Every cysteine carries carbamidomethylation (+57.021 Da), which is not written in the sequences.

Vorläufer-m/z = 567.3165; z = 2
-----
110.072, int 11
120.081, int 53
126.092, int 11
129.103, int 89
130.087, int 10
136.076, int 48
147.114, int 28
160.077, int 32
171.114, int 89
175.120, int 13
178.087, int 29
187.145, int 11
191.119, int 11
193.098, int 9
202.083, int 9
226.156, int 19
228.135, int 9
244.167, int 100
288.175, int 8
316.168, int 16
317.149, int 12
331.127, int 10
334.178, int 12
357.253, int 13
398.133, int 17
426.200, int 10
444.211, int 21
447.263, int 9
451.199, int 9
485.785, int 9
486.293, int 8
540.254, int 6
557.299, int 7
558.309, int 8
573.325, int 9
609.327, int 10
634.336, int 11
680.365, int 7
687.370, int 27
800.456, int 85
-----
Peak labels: y1-H2O 129.103, y1-NH3 130.087, immonium Y 136.076, y1 147.114, a1 178.087, int NS 202.083, y2-H2O 226.156, int LN 228.135, y2 244.167, b2-H2O 316.168, b2-NH3 317.149, int NSE 331.127, b2 334.178, y3 357.253, int LNSE 444.211, b3 447.263, y4 486.293, p-H2O^2 558.309, y5 573.325, y6 687.370, y7 800.456
Hits: {"[Acetyl]-YKLNSELPK": "80%", "YK[Acetyl]LNSELPK": "5%"}
From protein: Laminin subunit alpha-3 (LAMA3, Q16787)
Position in protein: 2658-2666
Neutral mass: 1132.618 Da

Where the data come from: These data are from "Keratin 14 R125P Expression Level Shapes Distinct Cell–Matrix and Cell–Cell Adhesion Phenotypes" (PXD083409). The specimen is from Homo sapiens. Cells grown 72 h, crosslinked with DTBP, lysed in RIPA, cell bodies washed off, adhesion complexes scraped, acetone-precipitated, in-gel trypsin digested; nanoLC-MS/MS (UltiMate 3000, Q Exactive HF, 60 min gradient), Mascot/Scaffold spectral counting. The enzyme used for digestion was trypsin. Spectra from Q Exactive HF.